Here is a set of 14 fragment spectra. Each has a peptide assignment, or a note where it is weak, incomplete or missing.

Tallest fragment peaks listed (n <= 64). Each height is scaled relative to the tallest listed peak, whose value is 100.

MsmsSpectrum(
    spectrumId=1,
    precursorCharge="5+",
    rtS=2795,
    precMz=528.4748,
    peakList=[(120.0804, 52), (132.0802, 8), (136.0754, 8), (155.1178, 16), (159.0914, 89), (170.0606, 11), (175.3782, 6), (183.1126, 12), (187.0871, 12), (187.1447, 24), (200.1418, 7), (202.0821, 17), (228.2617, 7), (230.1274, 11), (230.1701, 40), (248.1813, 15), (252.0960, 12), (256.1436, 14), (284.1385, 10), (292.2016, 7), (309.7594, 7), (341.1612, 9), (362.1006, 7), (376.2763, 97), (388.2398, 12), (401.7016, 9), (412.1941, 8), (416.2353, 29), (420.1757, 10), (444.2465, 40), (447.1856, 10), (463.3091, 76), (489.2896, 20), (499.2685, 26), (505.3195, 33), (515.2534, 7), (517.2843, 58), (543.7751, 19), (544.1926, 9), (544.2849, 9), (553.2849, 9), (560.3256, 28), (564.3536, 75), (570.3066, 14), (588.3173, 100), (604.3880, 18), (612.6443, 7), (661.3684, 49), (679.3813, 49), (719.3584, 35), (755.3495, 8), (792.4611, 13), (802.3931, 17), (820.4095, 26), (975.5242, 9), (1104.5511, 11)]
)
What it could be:
1) [TMT6plex]-GETAMTINGPWAWSNIDTSK[TMT6plex] picked at isotope +1 (0.98)
Molecular formula: C111[13C]8H183N27[15N]2O36S
Peak assignments:
m/z 159.0914: imm(W)
m/z 202.0821: int. SN
m/z 230.1701: whole tag
m/z 256.1436: int. PW-28
m/z 284.1385: int. PW
m/z 341.1612: int. GPW
m/z 376.2763: y1
m/z 388.2398: a2
m/z 412.1941: int. GPWA
m/z 416.2353: b2
m/z 463.3091: y2
m/z 489.2896: a3
m/z 499.2685: b3-18
m/z 517.2843: b3
m/z 560.3256: a4
m/z 564.3536: y3
m/z 570.3066: b4-18
m/z 588.3173: b4
m/z 661.3684: y4-18
m/z 679.3813: y4
m/z 719.3584: b5
m/z 792.4611: y5
m/z 802.3931: b6-18
m/z 820.4095: b6
m/z 975.5242: y7-18
m/z 1104.5511: b9

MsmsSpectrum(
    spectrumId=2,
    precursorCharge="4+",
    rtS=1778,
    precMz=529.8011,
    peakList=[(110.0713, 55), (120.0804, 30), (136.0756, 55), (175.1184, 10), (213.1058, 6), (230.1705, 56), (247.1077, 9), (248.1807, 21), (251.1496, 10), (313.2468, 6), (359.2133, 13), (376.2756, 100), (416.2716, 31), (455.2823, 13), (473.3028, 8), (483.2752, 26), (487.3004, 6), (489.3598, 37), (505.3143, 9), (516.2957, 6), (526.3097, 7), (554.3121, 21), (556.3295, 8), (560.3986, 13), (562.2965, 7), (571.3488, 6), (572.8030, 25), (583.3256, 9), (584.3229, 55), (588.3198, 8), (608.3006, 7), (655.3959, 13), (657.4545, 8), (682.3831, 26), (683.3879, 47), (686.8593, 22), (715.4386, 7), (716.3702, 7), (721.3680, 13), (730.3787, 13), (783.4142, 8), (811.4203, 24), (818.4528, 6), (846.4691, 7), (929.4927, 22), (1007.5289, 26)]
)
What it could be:
1) [TMT6plex]-N[Ammonia-loss]GVAQEPVHLDSPAIK[TMT6plex] (0.70)
Peak assignments:
m/z 110.0713: imm(H)
m/z 230.1705: whole tag
m/z 251.1496: int. HL
m/z 376.2756: y1
m/z 455.2823: a3
m/z 483.2752: b3
m/z 489.3598: y2
m/z 554.3121: b4
m/z 560.3986: y3
m/z 562.2965: int. PVHLD
m/z 572.8030: b9^2
m/z 657.4545: y4
m/z 682.3831: b5
m/z 686.8593: b11^2
m/z 721.3680: b12-18^2
m/z 730.3787: b12^2
m/z 811.4203: b6
m/z 1007.5289: b8

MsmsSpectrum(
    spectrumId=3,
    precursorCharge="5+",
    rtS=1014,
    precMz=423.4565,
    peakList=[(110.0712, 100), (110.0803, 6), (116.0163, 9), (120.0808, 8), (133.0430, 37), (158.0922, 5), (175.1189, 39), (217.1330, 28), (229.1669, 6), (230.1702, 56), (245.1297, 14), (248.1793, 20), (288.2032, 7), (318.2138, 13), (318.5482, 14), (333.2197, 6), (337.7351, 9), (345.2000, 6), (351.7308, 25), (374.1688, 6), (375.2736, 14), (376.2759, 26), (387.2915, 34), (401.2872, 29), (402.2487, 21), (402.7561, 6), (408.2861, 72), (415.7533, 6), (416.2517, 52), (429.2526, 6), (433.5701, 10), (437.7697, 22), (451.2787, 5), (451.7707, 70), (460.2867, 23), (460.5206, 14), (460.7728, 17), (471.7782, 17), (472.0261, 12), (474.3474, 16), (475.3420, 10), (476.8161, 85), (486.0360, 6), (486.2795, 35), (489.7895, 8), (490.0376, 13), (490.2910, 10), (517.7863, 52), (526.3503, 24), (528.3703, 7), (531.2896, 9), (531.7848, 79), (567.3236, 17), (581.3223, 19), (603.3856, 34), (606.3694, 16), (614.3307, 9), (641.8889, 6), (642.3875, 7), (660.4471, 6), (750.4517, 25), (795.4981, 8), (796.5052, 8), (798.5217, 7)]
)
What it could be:
1) [TMT6plex]-DK[TMT6plex]EAC[Carbamidomethyl]VH[Carbamidomethyl]K[TMT6plex]ILR (0.75)
Peak assignments:
m/z 110.0712: imm(H)
m/z 133.0430: imm(C(cam))
m/z 158.0922: y1-17
m/z 175.1189: y1
m/z 230.1702: whole tag
m/z 288.2032: y2
m/z 318.2138: y5^3
m/z 318.5482: y5^3 13C
m/z 345.2000: b1
m/z 351.7308: b2^2
m/z 401.2872: y3
m/z 416.2517: b3^2
m/z 451.7707: b4^2
m/z 476.8161: y5^2
m/z 526.3503: y6^2
m/z 531.7848: b5^2
m/z 581.3223: b6^2
m/z 606.3694: y7^2
m/z 641.8889: y8^2
m/z 642.3875: y8^2 13C

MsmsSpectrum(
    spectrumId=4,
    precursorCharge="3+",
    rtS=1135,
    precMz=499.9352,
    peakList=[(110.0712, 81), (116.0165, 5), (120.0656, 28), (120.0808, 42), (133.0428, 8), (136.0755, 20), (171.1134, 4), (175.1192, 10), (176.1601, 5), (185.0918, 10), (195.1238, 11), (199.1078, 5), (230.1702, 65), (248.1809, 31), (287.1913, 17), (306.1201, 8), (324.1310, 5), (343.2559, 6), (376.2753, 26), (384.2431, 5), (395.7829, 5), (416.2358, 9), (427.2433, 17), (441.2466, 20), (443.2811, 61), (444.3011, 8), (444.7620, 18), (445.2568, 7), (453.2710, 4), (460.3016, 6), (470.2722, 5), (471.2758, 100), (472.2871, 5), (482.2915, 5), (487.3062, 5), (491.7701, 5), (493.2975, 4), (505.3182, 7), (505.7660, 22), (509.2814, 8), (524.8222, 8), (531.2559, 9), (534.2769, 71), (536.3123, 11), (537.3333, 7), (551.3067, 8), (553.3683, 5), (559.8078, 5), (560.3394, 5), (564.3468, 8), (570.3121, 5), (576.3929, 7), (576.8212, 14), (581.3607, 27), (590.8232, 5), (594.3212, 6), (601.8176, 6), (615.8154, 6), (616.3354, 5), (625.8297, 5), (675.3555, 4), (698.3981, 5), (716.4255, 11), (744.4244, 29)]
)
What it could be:
1) [TMT6plex]-LTHYHEGLPTT (0.99)
Molecular formula: C65[13C]4H105N16[15N]O20
Cleavage: one end was not made by the enzyme
Peak assignments:
m/z 110.0712: imm(H)
m/z 120.0656: y1
m/z 136.0755: imm(Y)
m/z 230.1702: whole tag
m/z 306.1201: int. HEG-18
m/z 324.1310: int. HEG
m/z 343.2559: b1
m/z 441.2466: b5^2
m/z 444.3011: b2
m/z 505.7660: b6^2
m/z 534.2769: b7^2
m/z 553.3683: a3
m/z 581.3607: b3
m/z 590.8232: b8^2
m/z 716.4255: a4
m/z 744.4244: b4

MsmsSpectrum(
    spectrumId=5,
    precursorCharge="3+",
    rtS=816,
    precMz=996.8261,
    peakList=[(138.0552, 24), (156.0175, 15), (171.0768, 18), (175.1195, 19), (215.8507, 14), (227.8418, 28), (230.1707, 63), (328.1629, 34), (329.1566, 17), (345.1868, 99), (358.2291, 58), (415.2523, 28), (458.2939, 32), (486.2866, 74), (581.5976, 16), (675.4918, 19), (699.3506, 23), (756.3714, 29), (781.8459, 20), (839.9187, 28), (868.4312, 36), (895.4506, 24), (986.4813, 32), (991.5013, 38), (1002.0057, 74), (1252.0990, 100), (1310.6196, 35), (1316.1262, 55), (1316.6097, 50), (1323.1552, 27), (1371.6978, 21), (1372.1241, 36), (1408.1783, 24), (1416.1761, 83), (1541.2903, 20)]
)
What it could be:
1) [TMT6plex]-QGAP[Oxidation]GASGDRGPP[Oxidation]GP[Oxidation]VGP[Oxidation]P[Oxidation]GLTGPAGEP[Oxidation]GR (0.20)
2) [TMT6plex]-QGAP[Oxidation]GASGDRGP[Oxidation]P[Oxidation]GPVGP[Oxidation]P[Oxidation]GLTGPAGEP[Oxidation]GR (0.20)
These differ only in where the modification sits.
Peak assignments under the best match:
m/z 171.0768: int. P[Oxidation]G
m/z 175.1195: y1
m/z 230.1707: whole tag
m/z 328.1629: y3-17
m/z 329.1566: int. GDR
m/z 345.1868: y3
m/z 358.2291: b1
m/z 415.2523: b2
m/z 458.2939: a3
m/z 486.2866: b3
m/z 699.3506: y7
m/z 756.3714: y8
m/z 839.9187: b16^2
m/z 868.4312: b17^2
m/z 895.4506: y19^2
m/z 986.4813: b9
m/z 1002.0057: y21^2
m/z 1252.0990: y27^2
m/z 1310.6196: y14
m/z 1316.1262: y29^2

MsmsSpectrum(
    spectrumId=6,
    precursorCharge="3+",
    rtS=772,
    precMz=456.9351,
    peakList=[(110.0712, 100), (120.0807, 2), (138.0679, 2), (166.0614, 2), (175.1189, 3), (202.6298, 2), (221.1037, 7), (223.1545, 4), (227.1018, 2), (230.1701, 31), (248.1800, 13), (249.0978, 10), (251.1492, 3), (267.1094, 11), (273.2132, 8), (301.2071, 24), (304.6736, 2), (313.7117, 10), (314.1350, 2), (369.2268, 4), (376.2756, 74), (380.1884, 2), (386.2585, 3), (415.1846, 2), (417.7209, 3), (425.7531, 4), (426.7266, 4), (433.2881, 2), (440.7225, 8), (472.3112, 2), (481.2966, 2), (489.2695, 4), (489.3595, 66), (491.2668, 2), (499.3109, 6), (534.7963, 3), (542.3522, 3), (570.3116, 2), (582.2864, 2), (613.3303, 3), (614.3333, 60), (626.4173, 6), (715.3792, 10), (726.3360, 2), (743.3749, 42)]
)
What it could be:
1) [TMT6plex]-APTDQ[Deamidated]HIK[TMT6plex] (0.99)
Molecular formula: C55[13C]8H103N13[15N]2O18
Peak assignments:
m/z 110.0712: imm(H)
m/z 223.1545: int. HI-28
m/z 230.1701: whole tag
m/z 251.1492: int. HI
m/z 267.1094: int. Q[Deamidated]H
m/z 273.2132: a1
m/z 301.2071: b1
m/z 313.7117: y3^2
m/z 314.1350: int. PTD
m/z 376.2756: y1
m/z 440.7225: b6^2
m/z 481.2966: b3-18
m/z 489.3595: y2
m/z 499.3109: b3
m/z 534.7963: y7^2
m/z 614.3333: b4
m/z 626.4173: y3
m/z 715.3792: a5
m/z 743.3749: b5

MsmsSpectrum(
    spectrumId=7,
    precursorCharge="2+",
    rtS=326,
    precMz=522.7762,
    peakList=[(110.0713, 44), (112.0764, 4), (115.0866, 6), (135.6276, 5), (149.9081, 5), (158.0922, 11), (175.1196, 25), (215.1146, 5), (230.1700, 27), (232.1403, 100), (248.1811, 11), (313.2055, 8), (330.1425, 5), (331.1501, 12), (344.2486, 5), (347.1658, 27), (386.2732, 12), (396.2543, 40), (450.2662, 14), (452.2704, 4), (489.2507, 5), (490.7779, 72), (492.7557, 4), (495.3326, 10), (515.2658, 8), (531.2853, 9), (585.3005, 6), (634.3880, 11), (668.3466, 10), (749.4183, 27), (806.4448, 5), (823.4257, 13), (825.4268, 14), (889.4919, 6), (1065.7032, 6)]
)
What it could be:
1) [TMT6plex]-M[Oxidation]HAIN[Deamidated]GR (0.99)
Molecular formula: C40[13C]4H74N13[15N]O13S
Peak assignments:
m/z 110.0713: imm(H)
m/z 158.0922: y1-17
m/z 175.1196: y1
m/z 215.1146: y2-17
m/z 230.1700: whole tag
m/z 232.1403: y2
m/z 330.1425: y3-17
m/z 347.1658: y3
m/z 450.2662: b2-64
m/z 490.7779: p-64^2
m/z 531.2853: y5
m/z 585.3005: b3
m/z 634.3880: b4-64
m/z 668.3466: y6
m/z 749.4183: b5-64

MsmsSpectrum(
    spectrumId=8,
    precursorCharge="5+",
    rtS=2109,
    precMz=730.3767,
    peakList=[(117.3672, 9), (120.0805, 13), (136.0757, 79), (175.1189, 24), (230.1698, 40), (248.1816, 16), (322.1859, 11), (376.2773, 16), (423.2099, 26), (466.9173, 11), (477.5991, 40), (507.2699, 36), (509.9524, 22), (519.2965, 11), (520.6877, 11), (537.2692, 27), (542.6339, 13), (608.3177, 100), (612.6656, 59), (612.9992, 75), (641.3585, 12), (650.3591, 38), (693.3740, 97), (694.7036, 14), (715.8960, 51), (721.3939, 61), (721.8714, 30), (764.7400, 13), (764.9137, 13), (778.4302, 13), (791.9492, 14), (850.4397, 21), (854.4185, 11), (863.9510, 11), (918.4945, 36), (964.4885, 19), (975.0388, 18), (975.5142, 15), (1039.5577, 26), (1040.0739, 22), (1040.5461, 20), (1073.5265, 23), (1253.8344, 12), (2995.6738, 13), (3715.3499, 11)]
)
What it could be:
1) [TMT6plex]-RPSC[Carbamidomethyl]DIDK[TMT6plex]PPPNIELTGN[Deamidated]GYNELTGQFR (0.80)
2) [TMT6plex]-RPSC[Carbamidomethyl]DIDK[TMT6plex]PPPNIELTGNGYNELTGQFR picked at isotope +1 (0.05)
The 1 Da shift has two readings: isotope or deamidation.
Peak assignments under the best match:
m/z 120.0805: imm(F)
m/z 136.0757: imm(Y)
m/z 175.1189: y1
m/z 230.1698: whole tag
m/z 322.1859: y2
m/z 423.2099: b5^2
m/z 477.5991: b8^3
m/z 507.2699: y4
m/z 509.9524: b9^3
m/z 537.2692: b7^2
m/z 608.3177: y5
m/z 612.6656: b12^3
m/z 612.9992: b12^3 13C
m/z 650.3591: b13^3
m/z 693.3740: b14^3
m/z 715.8960: b8^2
m/z 721.3939: y6
m/z 850.4397: y7
m/z 918.4945: b12^2
m/z 964.4885: y8
m/z 975.0388: b13^2
m/z 1039.5577: b14^2
m/z 1073.5265: b7

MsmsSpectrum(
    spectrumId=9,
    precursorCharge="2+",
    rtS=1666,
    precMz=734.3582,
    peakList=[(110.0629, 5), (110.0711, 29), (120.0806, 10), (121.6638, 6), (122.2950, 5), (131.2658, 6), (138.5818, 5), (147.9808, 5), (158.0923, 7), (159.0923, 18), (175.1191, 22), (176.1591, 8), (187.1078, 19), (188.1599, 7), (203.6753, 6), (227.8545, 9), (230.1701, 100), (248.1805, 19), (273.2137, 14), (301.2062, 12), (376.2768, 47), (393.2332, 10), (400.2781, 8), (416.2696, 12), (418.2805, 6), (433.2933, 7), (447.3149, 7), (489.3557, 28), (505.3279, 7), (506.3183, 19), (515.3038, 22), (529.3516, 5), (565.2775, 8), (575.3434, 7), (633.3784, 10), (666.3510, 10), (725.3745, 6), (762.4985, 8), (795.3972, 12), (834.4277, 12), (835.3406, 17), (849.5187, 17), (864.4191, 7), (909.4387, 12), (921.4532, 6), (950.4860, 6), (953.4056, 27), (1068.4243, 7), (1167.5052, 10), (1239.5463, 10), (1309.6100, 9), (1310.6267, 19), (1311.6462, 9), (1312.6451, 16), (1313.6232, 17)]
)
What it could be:
1) [TMT6plex]-AVDTW[Dioxidation]SWGER (0.85)
Molecular formula: C62[13C]4H95N16[15N]O21
Peak assignments:
m/z 158.0923: y1-17
m/z 159.0923: imm(W)
m/z 175.1191: y1
m/z 230.1701: whole tag
m/z 273.2137: a1
m/z 301.2062: b1
m/z 400.2781: b2
m/z 515.3038: b3
m/z 834.4277: b5
m/z 835.3406: y6-17
m/z 921.4532: b6
m/z 953.4056: y7
m/z 1068.4243: y8
m/z 1167.5052: y9

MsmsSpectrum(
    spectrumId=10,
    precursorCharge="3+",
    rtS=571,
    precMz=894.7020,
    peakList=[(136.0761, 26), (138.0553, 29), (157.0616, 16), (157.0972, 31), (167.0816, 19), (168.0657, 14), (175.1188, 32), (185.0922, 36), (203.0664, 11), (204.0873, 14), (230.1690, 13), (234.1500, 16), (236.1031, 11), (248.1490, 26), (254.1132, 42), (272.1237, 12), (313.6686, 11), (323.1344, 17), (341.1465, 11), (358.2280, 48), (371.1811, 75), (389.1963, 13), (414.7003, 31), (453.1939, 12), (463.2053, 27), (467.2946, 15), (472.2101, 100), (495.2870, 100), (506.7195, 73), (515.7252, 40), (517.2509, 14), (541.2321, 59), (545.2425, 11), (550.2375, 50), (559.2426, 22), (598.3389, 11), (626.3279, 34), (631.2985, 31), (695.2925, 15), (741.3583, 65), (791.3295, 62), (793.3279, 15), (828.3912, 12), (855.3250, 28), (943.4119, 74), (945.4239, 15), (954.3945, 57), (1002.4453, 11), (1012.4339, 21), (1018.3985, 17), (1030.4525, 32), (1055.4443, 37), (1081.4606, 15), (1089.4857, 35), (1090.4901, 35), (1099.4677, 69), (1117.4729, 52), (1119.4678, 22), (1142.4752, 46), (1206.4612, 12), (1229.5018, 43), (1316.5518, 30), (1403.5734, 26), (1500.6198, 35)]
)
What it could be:
1) [TMT6plex]-QHMDSDSSPSSSSTYC[Carbamidomethyl]NQM[Oxidation]MR picked at isotope +1 (0.50)
2) [TMT6plex]-QHMDSDSSPSSSSTYC[Carbamidomethyl]NQMM[Oxidation]R picked at isotope +1 (0.45)
These differ only in where the modification sits.
Peak assignments under the best match:
m/z 136.0761: imm(Y)
m/z 157.0972: int. SP-28
m/z 167.0816: int. SP-18
m/z 175.1188: y1
m/z 185.0922: int. SP
m/z 203.0664: int. DS
m/z 230.1690: whole tag
m/z 248.1490: b2^2
m/z 254.1132: int. SSP-18
m/z 272.1237: int. SSP
m/z 313.6686: b3^2
m/z 358.2280: b1
m/z 371.1811: b4^2
m/z 389.1963: y3-64
m/z 414.7003: b5^2
m/z 453.1939: y3
m/z 463.2053: b6-18^2
m/z 467.2946: a2
m/z 472.2101: b6^2
m/z 495.2870: b2
m/z 506.7195: b7-18^2
m/z 515.7252: b7^2
m/z 517.2509: y4-64
m/z 550.2375: b8-18^2
m/z 559.2426: b8^2
m/z 598.3389: a3
m/z 626.3279: b3
m/z 631.2985: y5-64
m/z 695.2925: y5
m/z 741.3583: b4
m/z 791.3295: y6-64
m/z 828.3912: b5
m/z 855.3250: y6
m/z 943.4119: b6
m/z 954.3945: y7-64
m/z 1002.4453: a7
m/z 1012.4339: b7-18
m/z 1018.3985: y7
m/z 1030.4525: b7
m/z 1055.4443: y8-64
m/z 1089.4857: a8
m/z 1090.4901: a8 13C
m/z 1099.4677: b8-18
m/z 1117.4729: b8
m/z 1142.4752: y9-64
m/z 1206.4612: y9
m/z 1229.5018: y10-64
m/z 1403.5734: y12-64
m/z 1500.6198: y13-64

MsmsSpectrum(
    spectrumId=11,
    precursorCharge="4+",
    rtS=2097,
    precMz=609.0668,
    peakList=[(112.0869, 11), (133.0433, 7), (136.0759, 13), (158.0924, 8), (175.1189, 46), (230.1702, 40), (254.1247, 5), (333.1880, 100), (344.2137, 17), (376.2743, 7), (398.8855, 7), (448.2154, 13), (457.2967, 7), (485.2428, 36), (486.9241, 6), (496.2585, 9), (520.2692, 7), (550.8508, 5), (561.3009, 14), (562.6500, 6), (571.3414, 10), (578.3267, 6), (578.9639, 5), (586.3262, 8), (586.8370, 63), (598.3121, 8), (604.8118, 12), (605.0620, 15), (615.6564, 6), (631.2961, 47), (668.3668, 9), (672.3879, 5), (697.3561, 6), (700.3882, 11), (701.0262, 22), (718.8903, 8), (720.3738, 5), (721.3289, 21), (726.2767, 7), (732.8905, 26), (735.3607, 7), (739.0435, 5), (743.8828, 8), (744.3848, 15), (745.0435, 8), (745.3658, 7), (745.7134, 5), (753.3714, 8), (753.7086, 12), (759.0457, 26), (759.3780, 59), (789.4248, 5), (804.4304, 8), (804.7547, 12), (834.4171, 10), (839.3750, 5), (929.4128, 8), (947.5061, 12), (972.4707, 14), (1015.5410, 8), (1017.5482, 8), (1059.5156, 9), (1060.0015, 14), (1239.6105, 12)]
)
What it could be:
1) [TMT6plex]-NLNEK[TMT6plex]DYELLC[Carbamidomethyl]LDGTR with a sodium ion in place of a proton (+21.982 Da) (unlocalised) (0.90)
Peak assignments:
m/z 112.0869: imm(R-17)
m/z 133.0433: imm(C(cam))
m/z 136.0759: imm(Y)
m/z 158.0924: y1-17
m/z 175.1189: y1
m/z 230.1702: whole tag
m/z 333.1880: y3
m/z 344.2137: b1
m/z 448.2154: y4
m/z 457.2967: b2
m/z 561.3009: y5
m/z 571.3414: b3
m/z 578.3267: b6-17^2
m/z 586.8370: b6^2
m/z 604.8118: p-17^4
m/z 605.0620: p-17^4 13C
m/z 631.2961: y10^2
m/z 668.3668: b7^2
m/z 672.3879: a4
m/z 697.3561: y15^3
m/z 700.3882: b4
m/z 721.3289: y6
m/z 735.3607: b8-17^2
m/z 743.8828: b8^2
m/z 834.4171: y7
m/z 947.5061: y8

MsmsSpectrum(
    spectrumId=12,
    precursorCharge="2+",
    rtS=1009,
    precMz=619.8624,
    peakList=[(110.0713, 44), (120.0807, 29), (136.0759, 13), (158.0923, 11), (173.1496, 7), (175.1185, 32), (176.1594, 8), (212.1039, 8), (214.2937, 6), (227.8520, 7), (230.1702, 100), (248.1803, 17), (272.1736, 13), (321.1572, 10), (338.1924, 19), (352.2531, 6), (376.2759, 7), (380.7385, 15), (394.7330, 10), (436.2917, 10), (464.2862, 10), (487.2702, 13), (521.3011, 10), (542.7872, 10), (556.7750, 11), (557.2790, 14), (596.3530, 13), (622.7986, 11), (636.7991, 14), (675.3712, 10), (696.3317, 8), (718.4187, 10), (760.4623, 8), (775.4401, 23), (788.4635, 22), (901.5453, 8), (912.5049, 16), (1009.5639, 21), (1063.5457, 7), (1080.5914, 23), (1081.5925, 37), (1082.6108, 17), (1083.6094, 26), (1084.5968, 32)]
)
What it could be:
1) [TMT6plex]-PHGPGLIYR (0.99)
Molecular formula: C55[13C]4H92N15[15N]O13
Cleavage: one end was not made by the enzyme
Peak assignments:
m/z 110.0713: imm(H)
m/z 136.0759: imm(Y)
m/z 158.0923: y1-17
m/z 175.1185: y1
m/z 212.1039: int. GPG
m/z 230.1702: whole tag
m/z 321.1572: y2-17
m/z 338.1924: b5^2
m/z 394.7330: b6^2
m/z 436.2917: a2
m/z 464.2862: b2
m/z 521.3011: b3
m/z 675.3712: b5
m/z 718.4187: y6
m/z 760.4623: a6
m/z 775.4401: y7
m/z 788.4635: b6
m/z 901.5453: b7
m/z 912.5049: y8

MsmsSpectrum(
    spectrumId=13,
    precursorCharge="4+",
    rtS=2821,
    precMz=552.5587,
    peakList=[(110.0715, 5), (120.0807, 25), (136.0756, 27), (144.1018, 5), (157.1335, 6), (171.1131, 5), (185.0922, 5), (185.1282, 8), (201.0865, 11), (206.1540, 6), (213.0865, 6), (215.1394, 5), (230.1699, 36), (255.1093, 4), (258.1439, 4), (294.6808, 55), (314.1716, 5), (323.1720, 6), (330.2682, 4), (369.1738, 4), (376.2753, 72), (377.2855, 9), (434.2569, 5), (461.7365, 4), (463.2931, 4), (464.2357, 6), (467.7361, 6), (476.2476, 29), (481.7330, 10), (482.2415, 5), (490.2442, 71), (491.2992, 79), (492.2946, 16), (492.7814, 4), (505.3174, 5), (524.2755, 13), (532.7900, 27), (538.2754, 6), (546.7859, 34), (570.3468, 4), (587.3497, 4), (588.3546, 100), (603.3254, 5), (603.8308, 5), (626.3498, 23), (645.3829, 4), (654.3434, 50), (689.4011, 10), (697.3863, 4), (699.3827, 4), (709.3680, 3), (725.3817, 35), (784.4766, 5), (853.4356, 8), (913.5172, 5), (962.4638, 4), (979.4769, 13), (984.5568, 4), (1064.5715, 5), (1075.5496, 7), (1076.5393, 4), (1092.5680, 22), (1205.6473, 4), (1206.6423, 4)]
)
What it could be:
1) [TMT6plex]-FGGYAQS[Dehydrated]GLLAEITPDK[TMT6plex] (0.90)
Molecular formula: C96[13C]8H161N21[15N]2O29
Peak assignments:
m/z 120.0807: imm(F)
m/z 136.0756: imm(Y)
m/z 157.1335: int. LA-28
m/z 171.1131: int. GL
m/z 185.0922: int. PD-28
m/z 185.1282: int. LA
m/z 201.0865: int. AE
m/z 213.0865: int. PD
m/z 215.1394: int. IT
m/z 230.1699: whole tag
m/z 255.1093: int. QS[Dehydrated]G
m/z 294.6808: y3^2
m/z 314.1716: int. LAE
m/z 376.2753: y1
m/z 434.2569: b2
m/z 491.2992: y2
m/z 492.7814: y7-18^2
m/z 570.3468: y3-18
m/z 588.3546: y3
m/z 626.3498: a4
m/z 654.3434: b4
m/z 689.4011: y4
m/z 697.3863: a5
m/z 725.3817: b5
m/z 784.4766: y5-18
m/z 853.4356: b6
m/z 913.5172: y6-18
m/z 962.4638: b8-17
m/z 979.4769: b8
m/z 984.5568: y7-18
m/z 1064.5715: a9
m/z 1075.5496: b9-17
m/z 1092.5680: b9
m/z 1205.6473: b10
m/z 1206.6423: b10 13C

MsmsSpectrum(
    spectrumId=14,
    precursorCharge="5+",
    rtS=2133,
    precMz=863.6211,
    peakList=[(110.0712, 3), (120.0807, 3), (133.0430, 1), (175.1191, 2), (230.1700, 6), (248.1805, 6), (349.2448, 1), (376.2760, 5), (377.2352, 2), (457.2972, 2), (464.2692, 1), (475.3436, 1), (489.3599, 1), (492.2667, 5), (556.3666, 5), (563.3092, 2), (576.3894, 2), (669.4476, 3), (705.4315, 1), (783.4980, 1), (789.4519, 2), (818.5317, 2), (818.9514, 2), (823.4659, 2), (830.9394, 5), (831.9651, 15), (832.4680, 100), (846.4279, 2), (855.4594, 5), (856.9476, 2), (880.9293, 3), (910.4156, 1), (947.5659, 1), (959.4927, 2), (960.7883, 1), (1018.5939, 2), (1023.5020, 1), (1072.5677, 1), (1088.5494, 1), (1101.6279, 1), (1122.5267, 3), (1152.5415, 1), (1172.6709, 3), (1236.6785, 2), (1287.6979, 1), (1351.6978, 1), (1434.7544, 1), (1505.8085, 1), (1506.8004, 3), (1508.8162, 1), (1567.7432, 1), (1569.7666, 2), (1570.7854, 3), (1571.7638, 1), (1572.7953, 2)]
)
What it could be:
1) [TMT6plex]-NLVINC[Carbamidomethyl]EVFDPQEHENIN[Deamidated]GVPPHLGHPFHWGGHER picked at isotope +2 (0.45)
2) [TMT6plex]-NLVINC[Carbamidomethyl]EVFDPQEHEN[Deamidated]INGVPPHLGHPFHWGGHER picked at isotope +2 (0.10)
Peak assignments under the best match:
m/z 110.0712: imm(H)
m/z 120.0807: imm(F)
m/z 133.0430: imm(C(cam))
m/z 175.1191: y1
m/z 230.1700: whole tag
m/z 457.2972: b2
m/z 556.3666: b3
m/z 669.4476: b4
m/z 783.4980: b5
m/z 880.9293: y15^2
m/z 1072.5677: b7
m/z 1122.5267: y9

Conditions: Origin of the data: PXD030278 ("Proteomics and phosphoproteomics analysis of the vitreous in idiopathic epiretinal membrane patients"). The biological material was derived from Homo sapiens. The sample: material: vitreous humor. Proteins were cut into peptides with trypsin. Tandem mass spectra were obtained on Orbitrap Exploris 480 by means of HCD fragmentation.